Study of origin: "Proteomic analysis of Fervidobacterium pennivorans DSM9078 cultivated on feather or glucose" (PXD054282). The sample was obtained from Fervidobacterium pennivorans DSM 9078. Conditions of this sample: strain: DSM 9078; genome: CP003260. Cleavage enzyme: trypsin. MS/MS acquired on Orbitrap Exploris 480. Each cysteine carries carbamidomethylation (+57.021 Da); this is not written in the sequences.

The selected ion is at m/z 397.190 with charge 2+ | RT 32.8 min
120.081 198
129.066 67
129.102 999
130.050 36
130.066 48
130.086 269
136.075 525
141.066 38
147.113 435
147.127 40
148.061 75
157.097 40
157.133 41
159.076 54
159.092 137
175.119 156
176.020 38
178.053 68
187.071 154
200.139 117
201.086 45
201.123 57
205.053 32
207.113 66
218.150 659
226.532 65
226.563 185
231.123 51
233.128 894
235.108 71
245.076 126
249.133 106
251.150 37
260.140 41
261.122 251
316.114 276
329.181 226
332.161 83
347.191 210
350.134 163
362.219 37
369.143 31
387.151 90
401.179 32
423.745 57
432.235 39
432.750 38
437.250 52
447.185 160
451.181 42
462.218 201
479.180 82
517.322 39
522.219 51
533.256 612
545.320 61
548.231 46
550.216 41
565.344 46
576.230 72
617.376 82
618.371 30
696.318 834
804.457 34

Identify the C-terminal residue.
That is lysine (K).

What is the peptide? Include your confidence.
PYADEAK [secure, 99%]

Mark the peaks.
y1 147.113, y2 218.150, y3 347.191, y4 462.218, y5 533.256, y6 696.318, b2 261.122, b3 332.161, b4 447.185, b5 576.230, y1-H2O 129.102, y1-NH3 130.086, y2-H2O 200.139, y2-NH3 201.123, y3-H2O 329.181, a2 233.128, a5 548.231, internal AD-CO 159.076, internal AD 187.071, internal EA 201.086, internal YA-CO 207.113, internal YA 235.108, internal DE 245.076, internal ADE 316.114, internal YAD 350.134, internal ADEA 387.151, imm(Y) 136.075